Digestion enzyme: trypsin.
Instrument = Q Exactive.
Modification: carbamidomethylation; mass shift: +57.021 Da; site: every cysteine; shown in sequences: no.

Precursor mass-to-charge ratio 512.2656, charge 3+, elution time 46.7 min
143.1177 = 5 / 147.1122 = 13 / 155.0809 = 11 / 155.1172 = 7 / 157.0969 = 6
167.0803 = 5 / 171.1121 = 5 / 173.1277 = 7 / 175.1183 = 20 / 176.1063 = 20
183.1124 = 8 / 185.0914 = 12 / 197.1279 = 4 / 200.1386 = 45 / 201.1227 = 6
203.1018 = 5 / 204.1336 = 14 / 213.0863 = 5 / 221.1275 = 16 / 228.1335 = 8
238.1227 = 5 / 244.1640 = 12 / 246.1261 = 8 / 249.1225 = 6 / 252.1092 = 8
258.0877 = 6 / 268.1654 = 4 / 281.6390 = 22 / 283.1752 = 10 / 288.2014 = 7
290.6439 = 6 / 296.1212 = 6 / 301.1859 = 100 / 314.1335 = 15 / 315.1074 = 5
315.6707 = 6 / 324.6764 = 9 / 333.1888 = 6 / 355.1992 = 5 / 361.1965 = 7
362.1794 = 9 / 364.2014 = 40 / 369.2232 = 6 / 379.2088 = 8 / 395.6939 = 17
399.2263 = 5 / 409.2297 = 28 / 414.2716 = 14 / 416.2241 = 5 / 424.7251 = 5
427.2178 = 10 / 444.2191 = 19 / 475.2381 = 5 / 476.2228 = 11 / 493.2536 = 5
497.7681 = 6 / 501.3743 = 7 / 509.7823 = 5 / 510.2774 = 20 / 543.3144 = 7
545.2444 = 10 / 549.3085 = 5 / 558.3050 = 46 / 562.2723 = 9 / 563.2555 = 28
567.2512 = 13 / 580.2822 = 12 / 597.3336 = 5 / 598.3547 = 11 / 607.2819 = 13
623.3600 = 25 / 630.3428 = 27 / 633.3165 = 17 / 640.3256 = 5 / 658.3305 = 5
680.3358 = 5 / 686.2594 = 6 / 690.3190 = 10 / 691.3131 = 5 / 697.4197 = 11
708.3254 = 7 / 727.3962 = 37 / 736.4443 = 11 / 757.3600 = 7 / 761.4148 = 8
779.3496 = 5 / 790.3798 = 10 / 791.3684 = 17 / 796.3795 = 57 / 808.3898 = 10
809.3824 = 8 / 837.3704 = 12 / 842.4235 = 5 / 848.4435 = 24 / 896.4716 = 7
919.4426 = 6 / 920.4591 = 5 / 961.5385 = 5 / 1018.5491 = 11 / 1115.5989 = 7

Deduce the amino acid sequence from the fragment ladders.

In neutral form, the 3+ precursor at m/z 512.2656 has a mass of 1533.775 Da.

For the y series, read from the C-terminus and start from water plus a proton (19.018):
y1 147.1122: +128.0944 = K
y2 204.1336: +57.0214 = G
y3 301.1859: +97.0523 = P
y4 414.2716: +113.0857 = L/I
y5 543.3144: +129.0428 = E
y6 630.3428: +87.0284 = S
y7 727.3962: +97.0534 = P
y8 842.4235: +115.0273 = D
From: last y ion; to: whole peptide (MH+); difference: 692.36 = an unassigned stretch

The b ladder begins at 1.007 (a proton) and is read from the N-terminus:
b? 379.2088: +378.2015 = an unassigned stretch
b? 493.2536: +114.0448 = N
b? 580.2822: +87.0286 = S
b? 808.3898: +228.1076 = perhaps D + L/I, or E + V, or M + P (order unknown)

Given the precursor mass, the b ion at 580.2822 and the y ion at 842.4235 break bonds that are 113.08 apart: L/I

Putting the steps together: (378.2015 Da)NSLDPSELPGK. This is not a full sequence. Mass does not tell L from I, so L stands for either.

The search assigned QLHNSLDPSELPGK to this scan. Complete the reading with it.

QLH accounts for the 378.2015 gap (calc. 378.202).
Whole peptide: calculated 1533.779 Da, measured 1533.775.

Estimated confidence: high
Assigned peaks:
  147.1122 y1
  204.1336 y2
  238.1227 b4-H2O^2+
  268.1654 int LPG
  281.6390 b5-H2O^2+
  283.1752 y3-H2O
  290.6439 b5^2+
  296.1212 int PSE-H2O
  301.1859 y3
  314.1335 int PSE
  355.1992 y7-H2O^2+
  361.1965 b3-H2O
  362.1794 b3-NH3
  364.2014 y7^2+
  379.2088 b3
  395.6939 b7-H2O^2+
  414.2716 y4
  427.2178 int PSEL
  444.2191 b8-H2O^2+
  475.2381 b4-H2O
  476.2228 b4-NH3
  493.2536 b4
  543.3144 y5
  562.2723 b5-H2O
  563.2555 b5-NH3
  580.2822 b5
  630.3428 y6
  727.3962 y7
  790.3798 b7-H2O
  791.3684 b7-NH3
  808.3898 b7
  842.4235 y8